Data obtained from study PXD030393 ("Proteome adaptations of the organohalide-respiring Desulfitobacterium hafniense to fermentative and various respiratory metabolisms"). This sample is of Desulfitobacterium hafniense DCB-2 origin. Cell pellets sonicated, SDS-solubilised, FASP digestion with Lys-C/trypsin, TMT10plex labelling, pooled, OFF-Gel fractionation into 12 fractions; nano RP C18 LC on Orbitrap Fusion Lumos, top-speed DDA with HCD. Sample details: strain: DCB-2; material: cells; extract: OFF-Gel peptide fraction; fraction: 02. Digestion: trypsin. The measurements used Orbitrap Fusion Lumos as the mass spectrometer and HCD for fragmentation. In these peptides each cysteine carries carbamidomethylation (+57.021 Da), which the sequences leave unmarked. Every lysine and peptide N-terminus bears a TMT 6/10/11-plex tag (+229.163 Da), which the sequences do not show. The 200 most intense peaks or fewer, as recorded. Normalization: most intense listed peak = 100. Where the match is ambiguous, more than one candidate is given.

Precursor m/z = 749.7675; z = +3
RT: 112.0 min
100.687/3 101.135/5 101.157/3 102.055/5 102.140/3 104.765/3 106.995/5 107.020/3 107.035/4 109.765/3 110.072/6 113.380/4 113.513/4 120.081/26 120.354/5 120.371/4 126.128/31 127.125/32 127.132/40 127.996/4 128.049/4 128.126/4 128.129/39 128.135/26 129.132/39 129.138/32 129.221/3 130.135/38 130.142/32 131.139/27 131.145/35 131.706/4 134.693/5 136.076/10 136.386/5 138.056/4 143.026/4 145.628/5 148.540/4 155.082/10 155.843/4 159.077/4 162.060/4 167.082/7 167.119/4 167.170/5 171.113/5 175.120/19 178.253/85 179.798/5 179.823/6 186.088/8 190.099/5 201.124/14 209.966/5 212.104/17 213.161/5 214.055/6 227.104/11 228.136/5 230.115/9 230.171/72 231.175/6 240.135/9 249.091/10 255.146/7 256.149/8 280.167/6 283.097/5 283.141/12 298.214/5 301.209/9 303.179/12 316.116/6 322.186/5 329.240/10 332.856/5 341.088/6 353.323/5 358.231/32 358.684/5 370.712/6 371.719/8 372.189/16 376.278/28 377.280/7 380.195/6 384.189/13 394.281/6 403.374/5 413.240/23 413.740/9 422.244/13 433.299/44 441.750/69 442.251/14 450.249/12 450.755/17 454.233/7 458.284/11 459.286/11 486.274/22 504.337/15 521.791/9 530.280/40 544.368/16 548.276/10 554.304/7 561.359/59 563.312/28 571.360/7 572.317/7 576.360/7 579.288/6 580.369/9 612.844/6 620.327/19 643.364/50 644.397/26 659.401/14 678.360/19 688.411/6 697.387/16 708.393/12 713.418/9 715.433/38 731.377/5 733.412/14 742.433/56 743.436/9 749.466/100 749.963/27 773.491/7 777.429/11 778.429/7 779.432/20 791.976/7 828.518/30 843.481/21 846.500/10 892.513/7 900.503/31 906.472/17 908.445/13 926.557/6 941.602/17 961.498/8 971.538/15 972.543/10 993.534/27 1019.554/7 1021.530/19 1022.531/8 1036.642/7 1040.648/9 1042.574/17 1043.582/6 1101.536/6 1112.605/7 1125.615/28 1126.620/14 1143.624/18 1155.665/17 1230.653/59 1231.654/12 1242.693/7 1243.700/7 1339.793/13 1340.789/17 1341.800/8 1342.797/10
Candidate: AGGDIVTGAATVILAM(+15.99)GAGK - 0.99
Mods: oxidation on M16
Bonds covered: 18 of 19
Species: Desulfitobacterium hafniense
Observed mass: 2246.281 Da
Peptide ends: one end was not made by the enzyme
Residues whose order the peaks leave open: G3-D4
Ions assigned: reporter at 126.128, reporter at 127.125, reporter at 127.132, reporter at 128.126, reporter at 128.129, reporter at 128.135, reporter at 129.132, reporter at 129.138, reporter at 130.135, reporter at 130.142, reporter at 131.139, reporter at 131.145, int(GAG) at 186.088, int(TGA-18) at 212.104, int(TGA) at 230.115, whole tag at 230.171, whole tag M+1 at 231.175, int(ILA) at 298.214, b1 at 301.209, b2 at 358.231, y1 at 376.278, y1 M+1 at 377.280, y2 at 433.299, y3 at 504.337, b4 at 530.280, y4 at 561.359, b5 at 643.364, y5-64 at 644.397, y5 at 708.393, y6-64 at 715.433, b6 at 742.433, b6 M+1 at 743.436, y6 at 779.432, y7-64 at 828.518, b7 at 843.481, y7 at 892.513, b8 at 900.503, y8-64 at 941.602, b9 at 971.538, b9 M+1 at 972.543, b10 at 1042.574, b10 M+1 at 1043.582, b11-18 at 1125.615, b11-18 M+1 at 1126.620, b11 at 1143.624, b12 at 1242.693, b12 M+1 at 1243.700